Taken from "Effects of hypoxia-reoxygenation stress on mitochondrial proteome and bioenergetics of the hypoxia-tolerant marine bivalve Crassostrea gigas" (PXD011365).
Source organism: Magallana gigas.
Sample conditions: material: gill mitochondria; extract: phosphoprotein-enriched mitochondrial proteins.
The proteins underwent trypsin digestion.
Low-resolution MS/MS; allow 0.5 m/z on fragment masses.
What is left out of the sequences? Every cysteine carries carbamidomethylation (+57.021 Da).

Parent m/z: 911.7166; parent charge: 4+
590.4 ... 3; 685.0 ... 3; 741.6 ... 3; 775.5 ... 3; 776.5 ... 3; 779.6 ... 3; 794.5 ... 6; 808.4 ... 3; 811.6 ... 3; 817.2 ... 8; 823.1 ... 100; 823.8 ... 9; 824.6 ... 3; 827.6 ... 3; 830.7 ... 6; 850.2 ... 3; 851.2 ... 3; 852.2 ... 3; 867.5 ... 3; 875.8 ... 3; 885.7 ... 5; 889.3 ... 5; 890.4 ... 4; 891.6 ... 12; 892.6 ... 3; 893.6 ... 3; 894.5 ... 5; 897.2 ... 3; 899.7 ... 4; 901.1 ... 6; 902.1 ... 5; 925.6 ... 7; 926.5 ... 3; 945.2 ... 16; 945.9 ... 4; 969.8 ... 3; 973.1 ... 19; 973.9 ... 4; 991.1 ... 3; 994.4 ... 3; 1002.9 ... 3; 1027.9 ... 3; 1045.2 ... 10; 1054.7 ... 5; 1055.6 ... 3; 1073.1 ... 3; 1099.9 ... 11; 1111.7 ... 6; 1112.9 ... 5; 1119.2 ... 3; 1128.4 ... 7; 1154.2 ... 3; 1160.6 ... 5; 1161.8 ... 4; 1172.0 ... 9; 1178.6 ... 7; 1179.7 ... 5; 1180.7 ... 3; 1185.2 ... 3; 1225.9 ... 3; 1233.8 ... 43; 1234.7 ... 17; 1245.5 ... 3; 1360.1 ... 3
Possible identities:
1) ALLTLQATLPGVPFNYYGNEIGMTDHPTLSAPNK: fairly confident
Mods: none; Molecular formula: C165H255N41O50S; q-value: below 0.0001; Taxon: Magallana gigas; Order taken from the database: A1-L5, Q6-T8, P10-V12, F14-N15, G18-H26, P27-K34
What each peak is: y22³⁺ at 823.1; y8 at 827.6; y17²⁺ at 891.6; b9 at 925.6; b9 M+1 at 926.5; y26³⁺ at 945.2; y18²⁺ at 973.1; y29³⁺ at 1045.2; y19²⁺ at 1054.7; b12 at 1178.6; b12 M+1 at 1179.7; y21²⁺ at 1185.2; y22²⁺ at 1233.8